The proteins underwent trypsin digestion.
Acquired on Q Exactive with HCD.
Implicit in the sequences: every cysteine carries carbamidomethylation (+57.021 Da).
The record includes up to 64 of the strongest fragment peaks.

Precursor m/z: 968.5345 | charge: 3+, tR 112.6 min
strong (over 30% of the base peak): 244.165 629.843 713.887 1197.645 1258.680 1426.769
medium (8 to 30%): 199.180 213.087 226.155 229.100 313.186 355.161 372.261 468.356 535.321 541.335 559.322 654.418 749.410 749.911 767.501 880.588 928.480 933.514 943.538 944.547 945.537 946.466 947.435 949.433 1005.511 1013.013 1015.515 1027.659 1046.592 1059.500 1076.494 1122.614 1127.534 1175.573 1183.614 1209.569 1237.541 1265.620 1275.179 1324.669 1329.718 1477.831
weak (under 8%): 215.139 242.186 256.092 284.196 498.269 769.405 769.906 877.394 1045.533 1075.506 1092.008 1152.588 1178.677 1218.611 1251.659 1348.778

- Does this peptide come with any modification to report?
  Modifications to report: none.

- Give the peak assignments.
  244.17: y2
372.26: y3
535.32: y4
933.51: y8
1046.59: y9
1258.68: y11
629.84: y11++
1329.72: y12
1426.77: y13
713.89: y13++
1218.61: y22++
1275.18: y23++
468.36: b4
654.42: b6
767.50: b7
880.59: b8
1027.66: b9
1348.78: b12
1477.83: b13
226.16: y2-H2O
769.41: y14-H2O++
199.18: a2
213.09: int PD
242.19: int LK
284.20: int GLI
769.91: y14-H2O++ isotope

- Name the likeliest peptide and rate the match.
  1. ILKLEGLIFTGYEPAPDLGNNIYKPK	very high